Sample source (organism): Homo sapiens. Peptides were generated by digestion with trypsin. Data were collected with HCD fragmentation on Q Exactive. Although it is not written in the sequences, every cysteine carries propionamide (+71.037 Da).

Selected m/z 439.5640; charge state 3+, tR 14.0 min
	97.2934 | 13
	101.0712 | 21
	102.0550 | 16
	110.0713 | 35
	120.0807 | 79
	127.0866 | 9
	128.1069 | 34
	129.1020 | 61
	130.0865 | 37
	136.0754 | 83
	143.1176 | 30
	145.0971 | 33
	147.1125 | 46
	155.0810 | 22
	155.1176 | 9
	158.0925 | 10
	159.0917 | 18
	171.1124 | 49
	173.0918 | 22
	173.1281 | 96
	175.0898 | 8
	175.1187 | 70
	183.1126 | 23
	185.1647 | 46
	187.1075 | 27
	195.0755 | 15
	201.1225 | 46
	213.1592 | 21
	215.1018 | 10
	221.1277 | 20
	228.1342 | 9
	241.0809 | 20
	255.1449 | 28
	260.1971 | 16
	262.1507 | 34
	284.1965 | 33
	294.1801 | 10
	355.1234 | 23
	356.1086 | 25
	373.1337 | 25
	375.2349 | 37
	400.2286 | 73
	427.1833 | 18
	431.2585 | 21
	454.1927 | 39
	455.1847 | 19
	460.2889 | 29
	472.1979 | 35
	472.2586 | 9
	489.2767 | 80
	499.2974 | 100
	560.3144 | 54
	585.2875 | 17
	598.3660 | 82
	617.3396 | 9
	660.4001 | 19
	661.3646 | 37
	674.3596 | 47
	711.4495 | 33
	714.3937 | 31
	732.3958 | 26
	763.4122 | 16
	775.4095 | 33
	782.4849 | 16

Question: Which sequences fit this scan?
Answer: QEDVIATANLSR - confident, 99%

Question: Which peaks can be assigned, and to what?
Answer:
101.0712: a1
102.0550: imm(E)
158.0925: y1-NH3
175.1187: y1
241.0809: b2-NH3
262.1507: y2
284.1965: internal VIA
355.1234: b3-H2O
356.1086: b3-NH3
373.1337: b3
375.2349: y3
454.1927: b4-H2O
472.1979: b4
489.2767: y4
560.3144: y5
585.2875: b5
661.3646: y6
714.3937: y7-H2O
732.3958: y7

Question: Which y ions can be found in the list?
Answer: y1, y2, y3, y4, y5, y6 and y7.

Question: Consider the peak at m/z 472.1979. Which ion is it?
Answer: That's b4 at m/z 472.1979, in other words the first 4 residues (QEDV), charge 1+.

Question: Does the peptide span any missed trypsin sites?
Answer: Zero missed sites.

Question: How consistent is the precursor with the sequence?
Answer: Expected m/z 439.5650; deviation -2.3 ppm.